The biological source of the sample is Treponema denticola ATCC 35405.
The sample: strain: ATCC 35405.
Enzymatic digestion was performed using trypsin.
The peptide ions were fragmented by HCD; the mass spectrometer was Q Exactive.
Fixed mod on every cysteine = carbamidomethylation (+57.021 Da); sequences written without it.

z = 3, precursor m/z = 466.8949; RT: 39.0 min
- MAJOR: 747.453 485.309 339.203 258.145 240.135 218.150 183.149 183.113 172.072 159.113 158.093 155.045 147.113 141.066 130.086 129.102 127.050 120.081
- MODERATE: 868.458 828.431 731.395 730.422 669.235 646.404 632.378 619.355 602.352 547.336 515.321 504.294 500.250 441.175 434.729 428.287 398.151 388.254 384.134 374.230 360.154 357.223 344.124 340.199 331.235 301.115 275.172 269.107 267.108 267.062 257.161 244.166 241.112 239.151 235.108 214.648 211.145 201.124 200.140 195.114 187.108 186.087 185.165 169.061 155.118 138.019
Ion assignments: y1 +K = 147.113; y2 +A = 218.150; y3 +L = 331.235; y4 +P = 428.287; y4²⁺ = 214.648; y5 +S = 515.321; y6 +S = 602.352; y7 +E = 731.395; y8 +H = 868.458; y8²⁺ = 434.729; y9²⁺ +M = 500.250; b2 +GN = 172.072; y1-H2O = 129.102; y1-NH3 = 130.086; y2-H2O = 200.140; y2-NH3 = 201.124; b2-NH3 = 155.045; a3 = 257.161; DMH internal = 384.134; MHE internal = 398.151; HESS internal = 441.175
Top candidate: GNLDMHESSPLAK - near certain
Chemical formula: C58H95N17O21S | Theoretical neutral mass: 1397.6609 Da | Precursor error: +1.4 ppm | Explained intensity: 33% | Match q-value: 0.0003 | Protein: Surface antigen, putative (TDE_2735, Q73J41) | Position in protein: 170-182 | Protein's organism: Treponema denticola